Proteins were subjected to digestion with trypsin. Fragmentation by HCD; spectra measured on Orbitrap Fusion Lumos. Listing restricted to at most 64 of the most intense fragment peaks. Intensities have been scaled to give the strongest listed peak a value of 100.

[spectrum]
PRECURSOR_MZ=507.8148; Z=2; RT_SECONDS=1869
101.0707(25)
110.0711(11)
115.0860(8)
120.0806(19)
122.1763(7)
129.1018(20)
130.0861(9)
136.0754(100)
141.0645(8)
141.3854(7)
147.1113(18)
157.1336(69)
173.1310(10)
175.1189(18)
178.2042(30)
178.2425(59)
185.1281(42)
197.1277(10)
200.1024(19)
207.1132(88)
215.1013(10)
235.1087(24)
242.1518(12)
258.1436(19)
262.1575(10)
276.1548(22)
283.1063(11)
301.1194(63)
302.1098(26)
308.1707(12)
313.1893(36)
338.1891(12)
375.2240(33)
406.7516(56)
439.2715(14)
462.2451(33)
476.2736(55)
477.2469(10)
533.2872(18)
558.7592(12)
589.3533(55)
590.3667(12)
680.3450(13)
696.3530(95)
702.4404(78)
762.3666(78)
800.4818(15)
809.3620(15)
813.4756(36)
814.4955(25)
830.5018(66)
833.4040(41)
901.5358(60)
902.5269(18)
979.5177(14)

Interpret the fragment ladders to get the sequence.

The precursor m/z of 507.8148 at charge 2+ translates to a neutral mass of 1013.615 Da.

Take water plus a proton (19.018) as the start and read the y series from the C-terminus:
y1 147.1113: +128.0935 = K
y2 276.1548: +129.0435 = E
y3 375.2240: +99.0692 = V
y4 476.2736: +101.0496 = T
y5 589.3533: +113.0797 = L/I
y6 702.4404: +113.0871 = L/I
y7 830.5018: +128.0614 = Q
y8 901.5358: +71.0340 = A
Step from the final y ion to the whole peptide (MH+): 113.09 = L/I

b ladder as read from the N-terminus, with a proton (1.007) as the base:
b2 185.1281: +184.1208 = perhaps A + L/I (order unknown)
b3 313.1893: +128.0612 = Q

This spectrum was matched to LAQLLTVEK, which has a computed mass of 1013.612 Da. These steps cannot tell L from I.

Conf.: 99%
Ions assigned: y(1) = 147.1113, y(2) = 276.1548, y(3) = 375.2240, y(4) = 476.2736, y(5) = 589.3533, y(6) = 702.4404, y(7) = 830.5018, y(8) = 901.5358, b(2) = 185.1281, b(3) = 313.1893, y(1)-H2O = 129.1018, y(1)-NH3 = 130.0861, y(2)-H2O = 258.1436, y(7)-NH3 = 813.4756, y(7)-H2O^2 = 406.7516, a(2) = 157.1336, imm. Q = 101.0707